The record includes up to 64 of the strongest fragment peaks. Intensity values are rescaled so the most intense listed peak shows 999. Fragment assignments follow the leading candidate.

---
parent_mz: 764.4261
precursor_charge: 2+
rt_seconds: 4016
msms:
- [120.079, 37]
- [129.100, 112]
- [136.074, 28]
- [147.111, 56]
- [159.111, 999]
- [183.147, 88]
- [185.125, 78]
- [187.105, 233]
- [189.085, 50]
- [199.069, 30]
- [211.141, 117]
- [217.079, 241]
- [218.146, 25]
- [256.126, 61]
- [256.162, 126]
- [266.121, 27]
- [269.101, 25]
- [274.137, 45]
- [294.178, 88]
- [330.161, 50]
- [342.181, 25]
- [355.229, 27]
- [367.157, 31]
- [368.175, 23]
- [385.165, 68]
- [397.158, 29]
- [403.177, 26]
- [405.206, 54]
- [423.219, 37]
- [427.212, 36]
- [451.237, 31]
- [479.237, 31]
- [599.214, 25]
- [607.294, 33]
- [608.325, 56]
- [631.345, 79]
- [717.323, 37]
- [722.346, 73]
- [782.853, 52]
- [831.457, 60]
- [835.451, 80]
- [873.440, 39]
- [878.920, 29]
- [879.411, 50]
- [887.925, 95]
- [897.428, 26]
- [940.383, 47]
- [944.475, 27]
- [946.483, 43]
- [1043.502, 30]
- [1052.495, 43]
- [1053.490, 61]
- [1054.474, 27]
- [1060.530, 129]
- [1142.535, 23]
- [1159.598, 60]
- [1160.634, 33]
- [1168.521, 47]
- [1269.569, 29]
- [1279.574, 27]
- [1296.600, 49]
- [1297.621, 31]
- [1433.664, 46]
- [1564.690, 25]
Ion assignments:
- y7, 631.345
- y9, 831.457
- y10, 946.483
- y11, 1060.530
- y12, 1159.598
- b2, 185.125
- b3, 256.162
- y4-H2O, 342.181
- y11-NH3, 1043.502
Candidate sequences:
1) IAALVNDTVGTLAGGR	probable
Formula: C65H114N20O22 | Monoisotopic mass: 1526.8417 Da | Matched intensity: 14% | Cleavages seen: 7 of 15 | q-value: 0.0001 | Observed mass: 1526.838 Da | Residues the ladder does not order: I1-A2, T8-V9, G10-R16

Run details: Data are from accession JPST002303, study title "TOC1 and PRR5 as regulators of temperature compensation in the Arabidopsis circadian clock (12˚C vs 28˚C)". Derived from Arabidopsis thaliana. Digestion: trypsin. Instrument = Orbitrap Exploris 480; fragmentation = HCD.